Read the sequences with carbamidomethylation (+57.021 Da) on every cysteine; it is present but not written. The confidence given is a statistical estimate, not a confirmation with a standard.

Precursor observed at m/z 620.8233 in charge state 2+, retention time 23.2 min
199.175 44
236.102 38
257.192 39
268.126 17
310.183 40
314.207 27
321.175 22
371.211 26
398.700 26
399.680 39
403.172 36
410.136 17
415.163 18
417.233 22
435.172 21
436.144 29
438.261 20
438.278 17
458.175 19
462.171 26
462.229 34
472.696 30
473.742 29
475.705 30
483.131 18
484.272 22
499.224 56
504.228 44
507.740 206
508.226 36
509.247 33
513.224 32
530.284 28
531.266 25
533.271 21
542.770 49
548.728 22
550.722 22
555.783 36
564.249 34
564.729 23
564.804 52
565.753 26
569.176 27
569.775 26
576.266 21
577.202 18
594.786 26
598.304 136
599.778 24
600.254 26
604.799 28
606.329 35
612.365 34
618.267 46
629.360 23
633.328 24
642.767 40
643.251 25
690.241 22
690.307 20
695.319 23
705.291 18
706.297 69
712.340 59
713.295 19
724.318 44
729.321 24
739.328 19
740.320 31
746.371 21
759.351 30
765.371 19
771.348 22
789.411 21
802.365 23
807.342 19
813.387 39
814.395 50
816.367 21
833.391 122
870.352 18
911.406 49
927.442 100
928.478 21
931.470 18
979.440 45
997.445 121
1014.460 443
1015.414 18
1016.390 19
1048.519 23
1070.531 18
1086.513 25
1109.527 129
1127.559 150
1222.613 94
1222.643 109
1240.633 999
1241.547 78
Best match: LLSNTNCKKY 99%
Modifications: only the fixed ones
Formula: C53H89N15O17S
Calculated monoisotopic mass: 1239.6282 Da
Intensity explained: 50%
Termini: one end was not made by the enzyme
Order not fixed by the main ion series: none
What each peak is: 438.278 (y3), 598.304 (y4), 712.340 (y5), 813.387 (y6), 927.442 (y7), 1014.460 (y8), 507.740 (y8²⁺), 1127.559 (y9), 314.207 (b3), 931.470 (b8), 530.284 (b9²⁺), 695.319 (y5-NH3), 997.445 (y8-NH3), 499.224 (y8-NH3²⁺), 1109.527 (y9-H2O), 1240.633 (parent), 417.233 (internal-CKK), 504.228 (internal-TNCK)

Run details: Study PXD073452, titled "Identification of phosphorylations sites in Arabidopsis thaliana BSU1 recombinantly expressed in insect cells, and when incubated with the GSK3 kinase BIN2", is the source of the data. Organism: Arabidopsis thaliana. The digest was prepared with chymotrypsin.